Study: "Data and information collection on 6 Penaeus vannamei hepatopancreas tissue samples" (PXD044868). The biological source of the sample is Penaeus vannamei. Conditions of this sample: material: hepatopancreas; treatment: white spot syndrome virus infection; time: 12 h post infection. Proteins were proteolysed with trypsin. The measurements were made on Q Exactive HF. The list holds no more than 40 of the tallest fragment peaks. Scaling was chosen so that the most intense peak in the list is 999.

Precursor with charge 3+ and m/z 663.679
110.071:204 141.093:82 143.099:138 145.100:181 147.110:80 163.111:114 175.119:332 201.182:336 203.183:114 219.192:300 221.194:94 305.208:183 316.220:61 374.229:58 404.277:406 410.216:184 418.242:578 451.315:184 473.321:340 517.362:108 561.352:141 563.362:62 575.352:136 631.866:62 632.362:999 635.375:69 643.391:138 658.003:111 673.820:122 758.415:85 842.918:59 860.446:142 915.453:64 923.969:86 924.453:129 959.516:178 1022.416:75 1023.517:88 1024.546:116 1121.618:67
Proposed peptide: (itraq8)-ADRGDQFHDQLLNR
Confidence: 0.90
Modifications: an iTRAQ 8-plex tag on the N-terminus
Calculated monoisotopic mass: 1988.0131 Da
Bonds covered: 4 of 13
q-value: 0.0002
Protein match: Receptor-mediated endocytosis protein 6 homolog (C7M84_013728, A0A3R7LYR4)
Residues: 747-760
Neutral mass: 1988.015 Da
Labelled peaks: 175.119 = y(1), 643.391 = y(5), 758.415 = y(6), 410.216 = b(5)²⁺, 673.820 = b(9)²⁺, 1024.546 = y(8)-H2O, 658.003 = precursor-NH3³⁺, 110.071 = imm(H)